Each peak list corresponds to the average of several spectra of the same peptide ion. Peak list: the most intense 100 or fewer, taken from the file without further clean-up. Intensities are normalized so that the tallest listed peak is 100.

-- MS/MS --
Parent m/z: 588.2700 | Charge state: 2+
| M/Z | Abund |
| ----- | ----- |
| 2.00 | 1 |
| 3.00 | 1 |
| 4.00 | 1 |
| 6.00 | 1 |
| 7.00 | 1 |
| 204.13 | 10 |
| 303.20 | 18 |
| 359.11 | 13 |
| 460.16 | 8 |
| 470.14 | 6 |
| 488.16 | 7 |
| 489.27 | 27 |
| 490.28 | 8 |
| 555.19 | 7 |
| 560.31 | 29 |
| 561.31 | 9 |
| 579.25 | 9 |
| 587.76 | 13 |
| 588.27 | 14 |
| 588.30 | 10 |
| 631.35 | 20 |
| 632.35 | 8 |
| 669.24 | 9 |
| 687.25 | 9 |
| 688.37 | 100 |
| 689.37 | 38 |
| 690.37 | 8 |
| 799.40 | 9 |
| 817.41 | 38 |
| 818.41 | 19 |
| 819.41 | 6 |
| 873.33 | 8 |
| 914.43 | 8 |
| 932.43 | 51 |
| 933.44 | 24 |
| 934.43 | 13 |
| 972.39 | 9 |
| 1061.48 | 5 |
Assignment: GGEDEGAAWVGK
Reliability: 0.99
Modifications: none
Intensity explained: 92%
Cleavages seen: 9 of 11
Order taken from the database: G11-K12
Fragment matches: 204.13 is y2, 303.20 is y3, 359.11 is b4, 460.16 is a5, 470.14 is b5-18, 488.16 is b5, 489.27 is y4, 490.28 is y4+i, 560.31 is y5, 561.31 is y5+i, 579.25 is p-18^2, 631.35 is y6, 632.35 is y6+i, 669.24 is b8-18, 687.25 is b8, 688.37 is y7, 689.37 is y7+i, 690.37 is y7+2i, 799.40 is y8-18, 817.41 is y8, 818.41 is y8+i, 819.41 is y8+2i, 873.33 is b9, 914.43 is y9-18, 932.43 is y9, 933.44 is y9+i, 934.43 is y9+2i, 972.39 is b10, 1061.48 is y10

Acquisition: Material from Zea mays was analysed. Fragment ions were generated by CID.